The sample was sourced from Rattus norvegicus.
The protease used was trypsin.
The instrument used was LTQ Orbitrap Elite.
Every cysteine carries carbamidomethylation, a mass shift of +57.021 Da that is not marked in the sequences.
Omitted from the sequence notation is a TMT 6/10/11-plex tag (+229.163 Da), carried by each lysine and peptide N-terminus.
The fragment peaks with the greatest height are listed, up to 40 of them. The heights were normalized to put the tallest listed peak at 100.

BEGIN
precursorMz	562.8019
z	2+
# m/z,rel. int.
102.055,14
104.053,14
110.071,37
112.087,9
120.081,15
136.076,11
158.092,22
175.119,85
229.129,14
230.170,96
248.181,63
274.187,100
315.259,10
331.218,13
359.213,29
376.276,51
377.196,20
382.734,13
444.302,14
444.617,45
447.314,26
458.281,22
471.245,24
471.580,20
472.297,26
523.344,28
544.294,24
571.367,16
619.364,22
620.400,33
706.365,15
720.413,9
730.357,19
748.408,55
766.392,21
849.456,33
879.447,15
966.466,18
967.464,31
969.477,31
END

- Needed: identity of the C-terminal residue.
  Arginine, i.e. R.

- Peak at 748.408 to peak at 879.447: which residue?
  Spacing 131.039 -> methionine (M), residue mass 131.040.

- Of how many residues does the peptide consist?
  A total of 7 residues.

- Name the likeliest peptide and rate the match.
  ELFEMAR
Chance of being right: 0.99
Could also be: -

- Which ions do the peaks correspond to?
  175.12 -> y1, 377.20 -> y3, 766.39 -> y6, 359.21 -> b1, 472.30 -> b2, 619.36 -> b3, 748.41 -> b4, 879.45 -> b5, 158.09 -> y1-NH3, 229.13 -> y2-NH3, 331.22 -> a1, 444.30 -> a2, 720.41 -> a4, 102.06 -> immonium E, 104.05 -> immonium M, 112.09 -> immonium R-NH3, 120.08 -> immonium F, 230.17 -> whole tag